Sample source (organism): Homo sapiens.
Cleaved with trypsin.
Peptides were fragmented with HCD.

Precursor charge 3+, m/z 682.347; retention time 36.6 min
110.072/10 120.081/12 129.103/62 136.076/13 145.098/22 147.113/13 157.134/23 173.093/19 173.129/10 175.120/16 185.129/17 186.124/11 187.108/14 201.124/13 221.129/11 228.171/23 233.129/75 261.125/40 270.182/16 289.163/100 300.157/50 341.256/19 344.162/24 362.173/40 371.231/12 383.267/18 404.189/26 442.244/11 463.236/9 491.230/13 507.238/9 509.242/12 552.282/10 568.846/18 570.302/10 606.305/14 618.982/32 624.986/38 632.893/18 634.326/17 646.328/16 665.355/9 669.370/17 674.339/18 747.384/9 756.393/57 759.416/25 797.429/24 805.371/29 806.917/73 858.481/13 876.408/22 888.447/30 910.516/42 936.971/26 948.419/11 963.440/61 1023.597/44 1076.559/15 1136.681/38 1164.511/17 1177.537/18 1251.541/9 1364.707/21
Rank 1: ATPYTFPGGTGHVINKN(deam)NR
Estimated probability: 0.95
Also possible: n/a
PTMs: deamidation on N17; Chemical formula: C90H137N27O28; Calculated monoisotopic mass: 2044.0126 Da; Backbone bonds with an ion: 12 of 18; Protein: Polypeptide N-acetylgalactosaminyltransferase 13 (GALNT13, Q8IUC8); Position in protein: 348-366; Order not fixed by the main ion series: A1-T2, G8-H12, N15-K16
Peak identities: 110.072 [Imm-H], 120.081 [Imm-F], 136.076 [Imm-Y], 145.098 [a2], 173.093 [b2], 175.120 [y1], 289.163 [y2], 344.162 [int TPY-18], 362.173 [int TPY], 404.189 [y3], 509.242 [int PYTF], 624.986 [y17^3], 634.326 [y12^2], 646.328 [y5], 674.339 [y13-17^2], 747.384 [y14-18^2], 756.393 [y14^2], 759.416 [y6], 806.917 [y15^2], 858.481 [y7], 888.447 [y16^2], 936.971 [y17^2], 1364.707 [y13]